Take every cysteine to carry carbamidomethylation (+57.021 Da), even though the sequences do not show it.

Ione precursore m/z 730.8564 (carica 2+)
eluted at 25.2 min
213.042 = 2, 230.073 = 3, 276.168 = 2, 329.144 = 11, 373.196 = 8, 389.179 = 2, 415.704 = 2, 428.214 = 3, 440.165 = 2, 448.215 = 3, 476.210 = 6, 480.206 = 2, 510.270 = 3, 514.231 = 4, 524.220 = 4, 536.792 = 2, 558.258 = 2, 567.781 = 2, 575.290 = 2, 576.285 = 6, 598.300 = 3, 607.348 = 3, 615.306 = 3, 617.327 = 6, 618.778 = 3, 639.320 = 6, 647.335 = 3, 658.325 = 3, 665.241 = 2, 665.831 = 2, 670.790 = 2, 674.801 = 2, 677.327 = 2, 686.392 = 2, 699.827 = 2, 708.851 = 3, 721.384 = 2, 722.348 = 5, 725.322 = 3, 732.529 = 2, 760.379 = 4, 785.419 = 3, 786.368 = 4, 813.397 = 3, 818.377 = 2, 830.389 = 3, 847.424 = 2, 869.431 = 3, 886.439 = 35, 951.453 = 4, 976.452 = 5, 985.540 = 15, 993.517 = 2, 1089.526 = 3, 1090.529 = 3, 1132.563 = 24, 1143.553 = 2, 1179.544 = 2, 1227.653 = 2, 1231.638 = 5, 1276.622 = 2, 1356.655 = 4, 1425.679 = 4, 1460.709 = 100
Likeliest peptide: DNVFVTQFHPEK
ID confidence: 90%
Other contenders: none found
Mods: none
Elemental formula: C67H97N17O20
Monoisotopic mass: 1459.7096 Da
Precursor error: -7.8 ppm
Share of listed intensity explained: 61%
Backbone bonds with an ion: 5 of 11
Protein: Imidazole glycerol phosphate synthase hisHF (PDIGIT_LOCUS7626, A0A9W4XN40)
Residues: 225-236
Taxon: Periconia digitata
Order taken from the database: D1-N2, T6-F8, H9-K12
Matched peaks:
| m/z | ion |
|---|---|
| 230.073 | b2 |
| 329.144 | b3 |
| 448.215 | a4 |
| 476.210 | b4 |
| 510.270 | y4 |
| 558.258 | b5-NH3 |
| 575.290 | b5 |
| 639.320 | y5-H2O |
| 658.325 | b6-H2O |
| 722.348 | parent-NH3++ |
| 786.368 | b7-H2O |
| 869.431 | y7-NH3 |
| 886.439 | y7 |
| 951.453 | b8 |
| 1132.563 | y9 |
| 1231.638 | y10 |
| 1460.709 | parent |

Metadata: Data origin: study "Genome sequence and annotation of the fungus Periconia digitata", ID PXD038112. Species sampled: Periconia digitata. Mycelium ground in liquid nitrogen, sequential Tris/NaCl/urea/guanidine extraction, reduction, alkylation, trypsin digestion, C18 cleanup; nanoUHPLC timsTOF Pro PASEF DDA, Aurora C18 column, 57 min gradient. The sample: strain: Y3 (CNCM I-4278); material: mycelium. The digest was prepared with trypsin. Which instrument? timsTOF Pro.